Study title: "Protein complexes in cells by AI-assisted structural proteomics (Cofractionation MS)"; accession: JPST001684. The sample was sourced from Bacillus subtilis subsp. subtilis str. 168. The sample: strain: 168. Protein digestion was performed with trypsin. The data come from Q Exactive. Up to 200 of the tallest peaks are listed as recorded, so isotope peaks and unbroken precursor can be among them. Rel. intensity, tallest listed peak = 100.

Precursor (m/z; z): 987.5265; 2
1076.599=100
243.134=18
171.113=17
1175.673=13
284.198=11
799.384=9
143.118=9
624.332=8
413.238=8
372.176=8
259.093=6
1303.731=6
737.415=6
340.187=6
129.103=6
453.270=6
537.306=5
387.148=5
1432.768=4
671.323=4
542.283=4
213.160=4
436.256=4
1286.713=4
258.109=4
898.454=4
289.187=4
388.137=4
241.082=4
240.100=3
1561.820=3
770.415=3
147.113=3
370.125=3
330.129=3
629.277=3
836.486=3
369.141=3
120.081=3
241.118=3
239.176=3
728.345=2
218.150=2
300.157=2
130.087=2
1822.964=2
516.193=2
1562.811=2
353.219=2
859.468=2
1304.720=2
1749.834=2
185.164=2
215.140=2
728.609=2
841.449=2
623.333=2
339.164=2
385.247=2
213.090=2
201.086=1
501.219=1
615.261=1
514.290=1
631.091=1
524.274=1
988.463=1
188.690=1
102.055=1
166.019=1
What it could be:
* AVLEEEQVPE(me)VLSTFAAK (90%)
PTMs: methylation on E10
Molecular formula: C89H144N20O30
Calculated mass: 1973.0357 Da
Error: +1.4 ppm
Backbone bonds with an ion: 15 of 17
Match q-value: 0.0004
Protein match: Glutamate--tRNA ligase (gltX, P22250)
Protein positions: 400-417
Species: Bacillus subtilis
Measured neutral mass: 1973.038 Da
Order taken from the database: A1-V2, P9-E10
Peak labels: 147.113 -> y1, 218.150 -> y2, 289.187 -> y3, 436.256 -> y4, 537.306 -> y5, 624.332 -> y6, 737.415 -> y7, 836.486 -> y8, 1076.599 -> y10, 1175.673 -> y11, 1303.731 -> y12, 1432.768 -> y13, 1561.820 -> y14, 171.113 -> b2, 284.198 -> b3, 413.238 -> b4, 542.283 -> b5, 671.323 -> b6, 799.384 -> b7, 898.454 -> b8, 129.103 -> y1-H2O, 130.087 -> y1-NH3, 1286.713 -> y12-NH3, 524.274 -> b5-H2O, 143.118 -> a2, 385.247 -> a4, 514.290 -> a5, 185.164 -> internal-VL-CO, 213.160 -> internal-VL, 215.140 -> internal-LE-CO, 240.100 -> internal-EQ-H2O, 241.082 -> internal-EE-H2O, 241.118 -> internal-PE(me), 243.134 -> internal-LE, 258.109 -> internal-EQ, 259.093 -> internal-EE, 340.187 -> internal-VPE(me), 369.141 -> internal-EEQ-H2O, 370.125 -> internal-EEE-H2O, 372.176 -> internal-LEE, 387.148 -> internal-EEQ, 388.137 -> internal-EEE, 453.270 -> internal-PE(me)VL, 501.219 -> internal-LEEE, 516.193 -> internal-EEEQ, 102.055 -> E immonium, 120.081 -> F immonium, 1562.811 -> y14 iso1